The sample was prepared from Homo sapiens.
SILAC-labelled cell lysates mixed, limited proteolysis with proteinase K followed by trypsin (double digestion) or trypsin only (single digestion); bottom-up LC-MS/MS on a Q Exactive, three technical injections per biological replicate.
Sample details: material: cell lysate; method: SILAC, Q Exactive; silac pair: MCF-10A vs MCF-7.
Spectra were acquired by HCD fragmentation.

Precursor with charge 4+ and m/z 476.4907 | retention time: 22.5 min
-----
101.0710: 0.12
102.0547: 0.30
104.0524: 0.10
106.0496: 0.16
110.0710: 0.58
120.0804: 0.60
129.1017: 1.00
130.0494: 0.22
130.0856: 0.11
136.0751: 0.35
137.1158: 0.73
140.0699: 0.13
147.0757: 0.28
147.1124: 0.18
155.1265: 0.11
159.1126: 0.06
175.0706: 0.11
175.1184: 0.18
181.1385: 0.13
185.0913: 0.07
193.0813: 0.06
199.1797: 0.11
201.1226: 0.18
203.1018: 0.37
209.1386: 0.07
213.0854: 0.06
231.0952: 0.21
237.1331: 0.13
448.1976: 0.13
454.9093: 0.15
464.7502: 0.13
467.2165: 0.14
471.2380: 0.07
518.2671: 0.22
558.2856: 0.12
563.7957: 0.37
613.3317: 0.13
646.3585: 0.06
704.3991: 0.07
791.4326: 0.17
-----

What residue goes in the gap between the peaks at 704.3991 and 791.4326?
The difference is 87.0335, which corresponds to serine (S), residue mass 87.0320.

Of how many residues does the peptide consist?
It contains 16 residues.

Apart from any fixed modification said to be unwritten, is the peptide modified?
The answer is no.

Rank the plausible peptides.
TEFYHVPTHSDASKKR, 0.99

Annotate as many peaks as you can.
y1 = 175.1184, y6 = 704.3991, y7 = 791.4326, y8 2+ = 464.7502, y10 2+ = 563.7957, y11 2+ = 613.3317, y12 3+ = 454.9093, y14 3+ = 558.2856, b2 = 231.0952, b2-H2O = 213.0854, a2 = 203.1018, internal HV-CO = 209.1386, internal HV = 237.1331, internal FYH = 448.1976, immonium E = 102.0547, immonium H = 110.0710, immonium F = 120.0804, immonium Y = 136.0751

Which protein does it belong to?
PDZ and LIM domain protein 5 (PDLIM5, Q96HC4), residues 248 to 263.

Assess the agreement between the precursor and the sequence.
The error is -2.5 ppm relative to the theoretical m/z of 476.4919.

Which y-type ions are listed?
y1, y6, y7, y8, y10, y11, y12 and y14.

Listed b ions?
b2.